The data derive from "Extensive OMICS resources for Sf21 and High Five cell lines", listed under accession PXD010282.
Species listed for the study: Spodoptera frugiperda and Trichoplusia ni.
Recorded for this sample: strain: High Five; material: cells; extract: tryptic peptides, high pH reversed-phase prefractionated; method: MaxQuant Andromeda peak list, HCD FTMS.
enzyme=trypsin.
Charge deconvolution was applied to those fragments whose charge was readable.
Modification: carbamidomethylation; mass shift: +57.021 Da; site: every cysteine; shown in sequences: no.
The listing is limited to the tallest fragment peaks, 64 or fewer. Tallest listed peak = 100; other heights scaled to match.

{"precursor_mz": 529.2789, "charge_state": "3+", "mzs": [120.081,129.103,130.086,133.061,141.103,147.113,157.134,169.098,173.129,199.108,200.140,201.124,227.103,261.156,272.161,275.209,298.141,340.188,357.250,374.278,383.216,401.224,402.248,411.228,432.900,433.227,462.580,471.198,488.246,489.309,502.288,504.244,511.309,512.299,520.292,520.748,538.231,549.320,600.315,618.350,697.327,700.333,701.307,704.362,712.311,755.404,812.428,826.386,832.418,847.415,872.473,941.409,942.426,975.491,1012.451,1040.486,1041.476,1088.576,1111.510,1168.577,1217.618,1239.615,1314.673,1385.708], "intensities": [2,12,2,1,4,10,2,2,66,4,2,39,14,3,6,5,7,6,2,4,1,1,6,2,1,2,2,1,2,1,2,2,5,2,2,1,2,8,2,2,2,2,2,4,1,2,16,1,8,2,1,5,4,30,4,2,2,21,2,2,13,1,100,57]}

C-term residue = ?
Lysine, i.e. K.

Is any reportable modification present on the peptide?
None.

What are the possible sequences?
1. SLAPEIYGHEDVKK, 99%

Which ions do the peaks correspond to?
1314.673 is y(11), 173.129 is a(2), 1385.708 is y(12), 201.124 is b(2), 975.491 is y(8), 1088.576 is y(9), 812.428 is y(7), 227.103 is int PE, 1217.618 is y(10), 129.103 is y(1)-H2O, 147.113 is y(1), 298.141 is int APE, 272.161 is b(3), 340.188 is int PEI, 275.209 is y(2), 374.278 is y(3), 199.108 is int PE-CO, 141.103 is int AP-CO, 488.246 is y(8)++, 357.250 is y(3)-NH3, 169.098 is int AP, 755.404 is y(6), 697.327 is int PEIYGH, 130.086 is y(1)-NH3, 618.350 is y(5), 489.309 is y(4)